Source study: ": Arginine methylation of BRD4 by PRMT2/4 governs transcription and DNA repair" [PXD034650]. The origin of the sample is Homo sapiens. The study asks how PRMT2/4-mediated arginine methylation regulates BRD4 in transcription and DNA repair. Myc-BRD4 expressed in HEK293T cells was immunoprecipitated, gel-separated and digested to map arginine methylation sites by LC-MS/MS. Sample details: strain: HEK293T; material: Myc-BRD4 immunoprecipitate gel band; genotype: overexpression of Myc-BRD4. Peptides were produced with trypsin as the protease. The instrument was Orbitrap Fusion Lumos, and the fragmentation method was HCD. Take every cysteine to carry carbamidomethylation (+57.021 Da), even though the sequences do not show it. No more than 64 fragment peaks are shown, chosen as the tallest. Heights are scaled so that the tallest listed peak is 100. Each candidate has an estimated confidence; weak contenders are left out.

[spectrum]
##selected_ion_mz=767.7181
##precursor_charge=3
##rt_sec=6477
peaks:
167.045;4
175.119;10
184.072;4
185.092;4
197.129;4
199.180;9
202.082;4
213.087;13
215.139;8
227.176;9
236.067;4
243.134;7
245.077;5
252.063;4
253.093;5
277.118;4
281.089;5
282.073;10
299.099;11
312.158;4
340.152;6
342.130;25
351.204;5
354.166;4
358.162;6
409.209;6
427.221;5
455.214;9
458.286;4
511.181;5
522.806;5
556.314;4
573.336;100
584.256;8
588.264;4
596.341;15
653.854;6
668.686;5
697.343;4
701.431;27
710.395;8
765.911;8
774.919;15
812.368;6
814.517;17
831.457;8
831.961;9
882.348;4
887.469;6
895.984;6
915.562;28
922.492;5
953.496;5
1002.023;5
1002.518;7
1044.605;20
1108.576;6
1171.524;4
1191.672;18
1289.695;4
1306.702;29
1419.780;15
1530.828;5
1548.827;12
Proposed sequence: NSN(-17.03)PDEIEIDFETLKPSTLR
Confidence: 40%
Alternatives: none of these 60%
Annotated peaks: 175.119 -> y1 | 184.072 -> b2-H2O | 185.092 -> int. PS | 197.129 -> int. TL-H2O | 202.082 -> b2 | 213.087 -> int. PD | 215.139 -> int. TL | 243.134 -> int. EI | 245.077 -> int. DE | 277.118 -> int. FE | 281.089 -> b3-H2O | 282.073 -> b3-NH3 | 299.099 -> b3 | 340.152 -> int. DEI-H2O | 342.130 -> int. PDE | 358.162 -> int. DEI | 455.214 -> int. PDEI | 458.286 -> y8(2+) | 511.181 -> b5 | 522.806 -> y9(2+) | 556.314 -> y5-NH3 | 573.336 -> y5 | 584.256 -> int. PDEIE | 596.341 -> y10(2+) | 653.854 -> y11(2+) | 697.343 -> int. PDEIEI | 701.431 -> y6 | 710.395 -> y12(2+) | 765.911 -> y13-H2O(2+) | 774.919 -> y13(2+) | 814.517 -> y7 | 831.457 -> y14(2+) | 831.961 -> y14(2+) M+1 | 882.348 -> b8 | 887.469 -> y15-NH3(2+) | 895.984 -> y15(2+) | 915.562 -> y8 | 953.496 -> y16(2+) | 1002.023 -> y17(2+) | 1002.518 -> y17(2+) M+1 | 1044.605 -> y9 | 1191.672 -> y10 | 1306.702 -> y11 | 1419.780 -> y12 | 1530.828 -> y13-H2O | 1548.827 -> y13